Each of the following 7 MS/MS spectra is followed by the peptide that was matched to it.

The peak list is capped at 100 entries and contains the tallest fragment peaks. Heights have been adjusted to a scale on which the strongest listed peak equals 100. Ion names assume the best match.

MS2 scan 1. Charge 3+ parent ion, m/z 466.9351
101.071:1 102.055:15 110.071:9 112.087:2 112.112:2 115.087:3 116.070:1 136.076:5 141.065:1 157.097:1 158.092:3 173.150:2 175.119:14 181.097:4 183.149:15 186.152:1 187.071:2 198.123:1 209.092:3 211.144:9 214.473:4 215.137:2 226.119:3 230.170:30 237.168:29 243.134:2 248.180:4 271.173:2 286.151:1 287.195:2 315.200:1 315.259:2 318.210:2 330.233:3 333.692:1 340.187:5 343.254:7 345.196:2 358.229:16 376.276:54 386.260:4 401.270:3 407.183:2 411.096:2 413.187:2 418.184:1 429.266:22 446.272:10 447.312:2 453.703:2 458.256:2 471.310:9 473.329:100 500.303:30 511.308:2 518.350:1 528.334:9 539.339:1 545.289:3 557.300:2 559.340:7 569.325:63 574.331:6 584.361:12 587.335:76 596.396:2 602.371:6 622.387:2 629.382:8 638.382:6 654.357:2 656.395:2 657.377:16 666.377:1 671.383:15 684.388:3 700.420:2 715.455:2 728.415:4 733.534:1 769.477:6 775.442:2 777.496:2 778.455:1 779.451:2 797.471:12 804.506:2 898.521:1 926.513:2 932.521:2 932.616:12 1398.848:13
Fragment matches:
* 175.119 = y(1)
* 446.272 = y(4)
* 574.331 = y(5)
* 671.383 = y(6)
* 343.254 = b(1)
* 471.310 = b(2)
* 528.334 = b(3)
* 657.377 = b(4)
* 728.415 = b(5)
* 158.092 = y(1)-NH3
* 271.173 = y(2)-NH3
* 557.300 = y(5)-NH3
* 654.357 = y(6)-NH3
* 511.308 = b(3)-NH3
* 315.259 = a(1)
* 629.382 = a(4)
* 700.420 = a(5)
* 101.071 = imm(Q)
* 102.055 = imm(E)
* 112.087 = imm(R-NH3)
* 230.170 = cleaved tag
Hits:
- [TMT6plex]-LQGEAPQSALR (90%)

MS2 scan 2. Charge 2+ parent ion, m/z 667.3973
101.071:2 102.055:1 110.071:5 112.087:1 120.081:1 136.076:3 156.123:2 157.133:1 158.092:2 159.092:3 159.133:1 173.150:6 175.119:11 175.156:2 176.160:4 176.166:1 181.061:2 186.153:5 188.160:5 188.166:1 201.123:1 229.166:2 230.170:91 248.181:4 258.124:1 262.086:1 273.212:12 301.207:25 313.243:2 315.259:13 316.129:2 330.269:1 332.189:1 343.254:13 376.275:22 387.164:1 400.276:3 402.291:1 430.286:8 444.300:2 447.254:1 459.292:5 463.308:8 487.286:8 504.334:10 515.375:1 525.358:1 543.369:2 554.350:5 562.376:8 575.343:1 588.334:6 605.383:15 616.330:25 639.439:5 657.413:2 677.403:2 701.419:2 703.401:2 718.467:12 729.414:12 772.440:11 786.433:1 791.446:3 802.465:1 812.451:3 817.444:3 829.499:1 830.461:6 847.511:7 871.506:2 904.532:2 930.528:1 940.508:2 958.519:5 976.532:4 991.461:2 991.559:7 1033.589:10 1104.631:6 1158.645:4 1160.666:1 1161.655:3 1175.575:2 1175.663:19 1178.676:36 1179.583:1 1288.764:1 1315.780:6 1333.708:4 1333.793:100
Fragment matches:
* 376.275 = y(1)
* 504.334 = y(2)
* 605.383 = y(3)
* 718.467 = y(4)
* 847.511 = y(5)
* 1033.589 = y(6)
* 301.207 = b(1)
* 487.286 = b(2)
* 616.330 = b(3)
* 729.414 = b(4)
* 830.461 = b(5)
* 958.519 = b(6)
* 829.499 = y(5)-H2O
* 812.451 = b(5)-H2O
* 940.508 = b(6)-H2O
* 273.212 = a(1)
* 459.292 = a(2)
* 588.334 = a(3)
* 701.419 = a(4)
* 802.465 = a(5)
* 930.528 = a(6)
* 1333.793 = precursor
* 101.071 = imm(Q)
* 102.055 = imm(E)
* 159.092 = imm(W)
* 230.170 = cleaved tag
Hits:
- [TMT6plex]-AWELTQK[TMT6plex] (99%)

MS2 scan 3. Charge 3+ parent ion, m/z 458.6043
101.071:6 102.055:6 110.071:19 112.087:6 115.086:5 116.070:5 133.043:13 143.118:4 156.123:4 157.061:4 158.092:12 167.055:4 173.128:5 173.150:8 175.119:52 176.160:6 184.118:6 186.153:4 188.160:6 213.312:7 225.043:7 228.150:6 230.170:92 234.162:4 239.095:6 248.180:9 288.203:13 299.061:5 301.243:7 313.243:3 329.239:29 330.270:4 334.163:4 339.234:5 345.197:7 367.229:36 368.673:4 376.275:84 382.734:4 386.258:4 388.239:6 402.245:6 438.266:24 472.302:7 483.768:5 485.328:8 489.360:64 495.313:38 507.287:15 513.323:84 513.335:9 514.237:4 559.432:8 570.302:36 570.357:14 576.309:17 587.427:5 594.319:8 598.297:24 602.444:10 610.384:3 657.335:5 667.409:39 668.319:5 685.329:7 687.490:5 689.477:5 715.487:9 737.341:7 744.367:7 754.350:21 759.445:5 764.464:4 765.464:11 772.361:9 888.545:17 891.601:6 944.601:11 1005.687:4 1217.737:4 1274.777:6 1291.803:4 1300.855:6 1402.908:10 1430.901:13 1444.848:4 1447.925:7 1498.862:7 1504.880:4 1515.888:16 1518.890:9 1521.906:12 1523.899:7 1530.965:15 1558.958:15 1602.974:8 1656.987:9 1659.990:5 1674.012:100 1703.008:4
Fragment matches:
* 376.275 = y(1)
* 489.360 = y(2)
* 602.444 = y(3)
* 689.477 = y(4)
* 367.229 = b(1)
* 184.118 = b(1)++
* 438.266 = b(2)
* 598.297 = b(3)
* 685.329 = b(4)
* 772.361 = b(5)
* 334.163 = b(4)-H2O++
* 754.350 = b(5)-H2O
* 339.234 = a(1)
* 570.302 = a(3)
* 657.335 = a(4)
* 744.367 = a(5)
* 110.071 = imm(H)
* 133.043 = imm(C(cam))
* 230.170 = cleaved tag
Hits:
- [TMT6plex]-HAC[Carbamidomethyl]SSIIK[TMT6plex] (99%)

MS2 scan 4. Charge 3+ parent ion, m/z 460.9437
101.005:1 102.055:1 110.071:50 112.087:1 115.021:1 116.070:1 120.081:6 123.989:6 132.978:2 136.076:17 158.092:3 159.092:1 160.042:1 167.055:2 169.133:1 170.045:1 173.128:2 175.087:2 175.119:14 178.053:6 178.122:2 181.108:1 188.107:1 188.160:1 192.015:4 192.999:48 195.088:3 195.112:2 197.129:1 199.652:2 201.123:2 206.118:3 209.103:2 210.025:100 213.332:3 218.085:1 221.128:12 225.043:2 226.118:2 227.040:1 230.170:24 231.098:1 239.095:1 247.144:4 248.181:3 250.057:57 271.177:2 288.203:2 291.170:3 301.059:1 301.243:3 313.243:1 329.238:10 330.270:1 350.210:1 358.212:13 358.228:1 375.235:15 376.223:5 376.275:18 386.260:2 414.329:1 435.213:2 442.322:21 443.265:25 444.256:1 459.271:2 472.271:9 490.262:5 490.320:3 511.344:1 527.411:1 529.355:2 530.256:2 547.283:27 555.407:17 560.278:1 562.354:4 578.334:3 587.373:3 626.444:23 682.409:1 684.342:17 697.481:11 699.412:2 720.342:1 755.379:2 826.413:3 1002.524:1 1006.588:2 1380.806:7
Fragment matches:
* 376.275 = y(1)
* 562.354 = y(2)
* 699.412 = y(3)
* 350.210 = y(3)++
* 358.228 = b(1)
* 472.271 = b(2)
* 682.409 = b(4)
* 1380.806 = precursor
* 110.071 = imm(H)
* 159.092 = imm(W)
* 230.170 = cleaved tag
Hits:
- [TMT6plex]-QNPIHWK[TMT6plex] (90%)

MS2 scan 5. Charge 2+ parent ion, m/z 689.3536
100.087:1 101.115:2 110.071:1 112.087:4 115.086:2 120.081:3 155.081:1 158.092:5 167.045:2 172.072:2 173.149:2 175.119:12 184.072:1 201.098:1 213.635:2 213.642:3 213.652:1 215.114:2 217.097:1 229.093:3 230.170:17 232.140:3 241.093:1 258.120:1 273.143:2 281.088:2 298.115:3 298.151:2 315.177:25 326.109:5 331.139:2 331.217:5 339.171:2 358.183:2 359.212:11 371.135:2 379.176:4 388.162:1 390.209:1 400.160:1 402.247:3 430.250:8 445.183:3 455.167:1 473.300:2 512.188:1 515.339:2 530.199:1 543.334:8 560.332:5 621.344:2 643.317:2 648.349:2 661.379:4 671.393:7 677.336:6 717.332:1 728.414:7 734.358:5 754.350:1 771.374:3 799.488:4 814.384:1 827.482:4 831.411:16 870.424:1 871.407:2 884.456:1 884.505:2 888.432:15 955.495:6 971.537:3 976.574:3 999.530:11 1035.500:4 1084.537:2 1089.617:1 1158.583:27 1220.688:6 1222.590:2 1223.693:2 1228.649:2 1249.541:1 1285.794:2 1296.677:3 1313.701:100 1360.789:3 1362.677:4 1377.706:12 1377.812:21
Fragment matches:
* 175.119 = y(1)
* 232.140 = y(2)
* 379.176 = y(3)
* 359.212 = b(1)
* 430.250 = b(2)
* 543.334 = b(3)
* 671.393 = b(4)
* 728.414 = b(5)
* 827.482 = b(6)
* 884.505 = b(7)
* 999.530 = b(8)
* 158.092 = y(1)-NH3
* 215.114 = y(2)-NH3
* 315.177 = y(3)-CH4SO
* 643.317 = y(7)-CH4SO
* 771.374 = y(8)-CH4SO
* 884.456 = y(9)-CH4SO
* 955.495 = y(10)-CH4SO
* 331.217 = a(1)
* 515.339 = a(3)
* 799.488 = a(6)
* 971.537 = a(8)
* 1377.706 = precursor
* 112.087 = imm(R-NH3)
* 230.170 = cleaved tag
Hits:
- [TMT6plex]-EALQGVGDM[Oxidation]GR (99%)

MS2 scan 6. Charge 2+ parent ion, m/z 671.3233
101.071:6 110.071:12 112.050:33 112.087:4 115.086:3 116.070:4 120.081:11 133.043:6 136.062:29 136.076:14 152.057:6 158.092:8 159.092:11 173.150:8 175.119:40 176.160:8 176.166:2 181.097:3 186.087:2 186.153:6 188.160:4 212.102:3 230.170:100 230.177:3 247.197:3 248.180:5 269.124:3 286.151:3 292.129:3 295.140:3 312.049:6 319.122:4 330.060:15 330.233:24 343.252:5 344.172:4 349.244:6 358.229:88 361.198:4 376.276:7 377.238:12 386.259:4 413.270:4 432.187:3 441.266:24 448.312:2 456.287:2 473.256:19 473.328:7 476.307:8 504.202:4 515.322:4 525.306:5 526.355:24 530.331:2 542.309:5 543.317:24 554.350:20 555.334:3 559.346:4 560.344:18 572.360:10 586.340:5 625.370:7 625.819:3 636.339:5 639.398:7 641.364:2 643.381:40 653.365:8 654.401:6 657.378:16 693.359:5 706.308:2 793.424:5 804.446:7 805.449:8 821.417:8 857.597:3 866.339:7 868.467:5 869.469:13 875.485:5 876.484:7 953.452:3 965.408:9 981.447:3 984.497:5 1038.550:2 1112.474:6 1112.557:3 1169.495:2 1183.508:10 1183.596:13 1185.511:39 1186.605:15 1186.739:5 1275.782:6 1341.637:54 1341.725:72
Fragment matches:
* 175.119 = y(1)
* 361.198 = y(2)
* 706.308 = y(5)
* 866.339 = y(6)
* 965.408 = y(7)
* 377.238 = b(1)
* 476.307 = b(2)
* 636.339 = b(3)
* 693.359 = b(4)
* 821.417 = b(5)
* 981.447 = b(6)
* 158.092 = y(1)-NH3
* 344.172 = y(2)-NH3
* 504.202 = y(3)-NH3
* 349.244 = a(1)
* 448.312 = a(2)
* 793.424 = a(5)
* 953.452 = a(6)
* 1341.637 = precursor
* 101.071 = imm(Q)
* 112.087 = imm(R-NH3)
* 120.081 = imm(F)
* 133.043 = imm(C(cam))
* 159.092 = imm(W)
* 230.170 = cleaved tag
Hits:
- [TMT6plex]-FVC[Carbamidomethyl]GQC[Carbamidomethyl]WR (90%)

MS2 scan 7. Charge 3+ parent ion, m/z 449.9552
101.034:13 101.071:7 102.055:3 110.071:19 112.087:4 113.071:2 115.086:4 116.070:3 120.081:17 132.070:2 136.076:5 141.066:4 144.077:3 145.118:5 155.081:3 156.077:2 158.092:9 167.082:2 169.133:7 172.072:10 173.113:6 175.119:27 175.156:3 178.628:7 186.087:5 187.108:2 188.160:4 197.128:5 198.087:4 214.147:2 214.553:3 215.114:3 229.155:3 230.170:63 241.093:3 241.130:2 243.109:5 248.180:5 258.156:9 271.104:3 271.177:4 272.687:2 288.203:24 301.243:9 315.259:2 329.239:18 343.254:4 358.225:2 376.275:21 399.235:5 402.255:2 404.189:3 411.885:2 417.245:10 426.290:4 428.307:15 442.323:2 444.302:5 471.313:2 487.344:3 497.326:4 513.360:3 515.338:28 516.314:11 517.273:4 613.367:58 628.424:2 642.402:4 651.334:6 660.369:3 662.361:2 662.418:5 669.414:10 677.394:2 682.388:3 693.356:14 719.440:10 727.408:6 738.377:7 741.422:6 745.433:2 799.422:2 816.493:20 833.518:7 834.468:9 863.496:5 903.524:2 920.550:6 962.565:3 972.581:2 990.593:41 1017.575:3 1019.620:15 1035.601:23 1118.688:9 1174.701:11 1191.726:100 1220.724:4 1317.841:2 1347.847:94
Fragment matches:
* 376.275 = y(1)
* 833.518 = y(5)
* 920.550 = y(6)
* 1019.620 = y(7)
* 329.239 = b(1)
* 428.307 = b(2)
* 515.338 = b(3)
* 669.414 = b(5)
* 972.581 = b(7)
* 662.418 = y(3)-NH3
* 719.440 = y(4)-NH3
* 903.524 = y(6)-NH3
* 497.326 = b(3)-H2O
* 301.243 = a(1)
* 487.344 = a(3)
* 1347.847 = precursor
* 112.087 = imm(R-NH3)
* 120.081 = imm(F)
* 230.170 = cleaved tag
Hits:
- [TMT6plex]-VVSPGFRK[TMT6plex] (99%)

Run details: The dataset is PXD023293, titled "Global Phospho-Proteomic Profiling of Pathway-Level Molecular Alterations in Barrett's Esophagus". Sampled organism(s): Homo sapiens. Pilot study mapping proteome and phosphoproteome changes in Barrett's esophagus lesions versus paired adjacent normal squamous tissue and biopsies from non-Barrett's patients. Two cohorts of ten biopsies each (discovery, deeply fractionated; validation, shallow) were TMT-multiplexed, with phosphopeptide enrichment. Proteolysis: trypsin. The experiment used Q Exactive HF-X as its mass spectrometer. Where isotope peaks gave a fragment's charge, it was converted to its singly charged m/z.